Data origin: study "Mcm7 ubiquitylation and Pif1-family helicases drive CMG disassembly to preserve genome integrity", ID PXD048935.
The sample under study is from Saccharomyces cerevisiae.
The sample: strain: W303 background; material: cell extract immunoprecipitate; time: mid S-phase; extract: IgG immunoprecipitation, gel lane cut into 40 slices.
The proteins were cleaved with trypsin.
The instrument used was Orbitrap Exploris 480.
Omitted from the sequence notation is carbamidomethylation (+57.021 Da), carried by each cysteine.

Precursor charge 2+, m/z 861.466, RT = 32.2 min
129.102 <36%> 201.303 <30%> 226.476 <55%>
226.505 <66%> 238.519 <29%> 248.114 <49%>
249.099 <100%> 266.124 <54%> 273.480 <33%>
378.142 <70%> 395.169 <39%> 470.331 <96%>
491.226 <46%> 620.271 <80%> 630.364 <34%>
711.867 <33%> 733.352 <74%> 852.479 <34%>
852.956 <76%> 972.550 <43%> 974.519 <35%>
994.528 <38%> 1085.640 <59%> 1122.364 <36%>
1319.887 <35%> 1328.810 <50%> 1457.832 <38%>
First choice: QHELEILQTCPLLK
Confidence: probable, 90%
Not ruled out: n/a
Elemental formula: C76H128N20O23S; Theoretical neutral mass: 1720.9182 Da; Bonds covered: 6 of 13; Protein: Protein DIA2 (DIA2, Q08496); Species: Saccharomyces cerevisiae; Order not shown by the fragments: Q1-H2, L4-E5, L7-T9, P11-K14
Ion assignments: 129.102 (y1-H2O), 248.114 (b2-H2O), 249.099 (b2-NH3), 266.124 (b2), 378.142 (b3-NH3), 395.169 (b3), 470.331 (y4), 491.226 (b4-NH3), 620.271 (b5-NH3), 630.364 (y5), 733.352 (b6-NH3), 852.956 (prec-NH3^2), 972.550 (y8), 1085.640 (y9)